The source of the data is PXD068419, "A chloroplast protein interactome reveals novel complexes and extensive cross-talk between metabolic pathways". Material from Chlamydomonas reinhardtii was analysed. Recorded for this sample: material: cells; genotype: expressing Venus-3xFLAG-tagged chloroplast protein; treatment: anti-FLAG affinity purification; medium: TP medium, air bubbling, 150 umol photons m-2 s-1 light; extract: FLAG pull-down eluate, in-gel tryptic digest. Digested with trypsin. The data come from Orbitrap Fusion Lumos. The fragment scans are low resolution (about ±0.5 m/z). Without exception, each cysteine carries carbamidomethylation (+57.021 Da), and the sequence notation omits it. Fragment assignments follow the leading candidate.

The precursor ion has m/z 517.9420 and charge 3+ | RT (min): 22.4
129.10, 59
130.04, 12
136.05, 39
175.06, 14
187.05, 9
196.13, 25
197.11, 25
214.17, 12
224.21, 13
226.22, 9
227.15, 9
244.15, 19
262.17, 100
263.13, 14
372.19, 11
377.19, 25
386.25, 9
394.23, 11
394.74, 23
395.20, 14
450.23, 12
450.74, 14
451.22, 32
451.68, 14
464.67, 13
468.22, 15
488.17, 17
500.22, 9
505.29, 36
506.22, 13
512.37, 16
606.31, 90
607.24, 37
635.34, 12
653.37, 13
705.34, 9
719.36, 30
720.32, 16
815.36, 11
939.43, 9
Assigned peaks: 262.17 = y(2), 606.31 = y(5), 136.05 = imm. Y, 607.24 = y(5) iso1, 505.29 = y(4), 719.36 = y(6), 377.19 = y(3), 244.15 = y(2)-H2O, 720.32 = y(6) iso1, 468.22 = b(4)-NH3, 395.20 = y(10)+++, 175.06 = y(1), 506.22 = y(4) iso1, 224.21 = b(2)-H2O or b(6)+++, 653.37 = b(6)-NH3, 214.17 = a(2), 939.43 = y(8)
Best hit: QLKDKGYLTQDSR, 0.99
Modifications: none
Molecular formula: C66H110N20O23
Source protein: Small ribosomal subunit protein uS9c (rps9, O20029)
Species: Chlamydomonas reinhardtii
Neutral mass: 1550.804 Da
Order taken from the database: Q1-K3, D4-K5, G6-Y7